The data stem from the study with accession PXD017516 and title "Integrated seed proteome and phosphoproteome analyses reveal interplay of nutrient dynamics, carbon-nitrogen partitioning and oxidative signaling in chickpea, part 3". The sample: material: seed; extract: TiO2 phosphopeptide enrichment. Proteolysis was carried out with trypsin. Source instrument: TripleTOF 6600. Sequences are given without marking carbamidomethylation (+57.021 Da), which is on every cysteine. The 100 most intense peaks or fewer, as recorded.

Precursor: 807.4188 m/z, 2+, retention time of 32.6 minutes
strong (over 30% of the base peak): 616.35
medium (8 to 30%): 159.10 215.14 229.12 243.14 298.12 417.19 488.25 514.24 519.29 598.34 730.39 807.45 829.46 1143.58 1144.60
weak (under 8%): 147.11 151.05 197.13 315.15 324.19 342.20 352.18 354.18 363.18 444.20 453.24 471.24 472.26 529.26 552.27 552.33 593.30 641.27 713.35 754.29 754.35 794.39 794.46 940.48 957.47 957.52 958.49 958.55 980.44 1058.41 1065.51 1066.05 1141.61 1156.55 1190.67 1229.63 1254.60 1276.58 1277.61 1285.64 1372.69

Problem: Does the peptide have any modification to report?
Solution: No, none to report.

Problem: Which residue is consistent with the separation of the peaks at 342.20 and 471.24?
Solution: Difference 129.04, in line with glutamate (E) (residue mass 129.04).

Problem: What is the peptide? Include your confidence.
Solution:
* ELVEWQVNPPAGFK	confident

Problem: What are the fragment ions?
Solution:
| m/z | ion |
|---|---|
| 147.11 | y1+ |
| 215.14 | a2+ |
| 229.12 | int. VE |
| 243.14 | b2+ |
| 324.19 | b3-H2O+ |
| 342.20 | b3+ |
| 453.24 | b4-H2O+ |
| 471.24 | b4+ |
| 519.29 | y5+ |
| 616.35 | y6+ |
| 713.35 | y7-NH3+ |
| 730.39 | y7+ |
| 829.46 | y8+ |
| 940.48 | y9-NH3+ |
| 957.52 | y9+ |
| 1143.58 | y10+ |
| 1254.60 | y11-H2O+ |

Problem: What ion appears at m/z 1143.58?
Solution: The peak at m/z 1143.58 comes from y10+, that is, the last 10 residues (WQVNPPAGFK), charge 1+.

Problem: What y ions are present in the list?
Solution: y1, y5, y6, y7, y8, y9 and y10.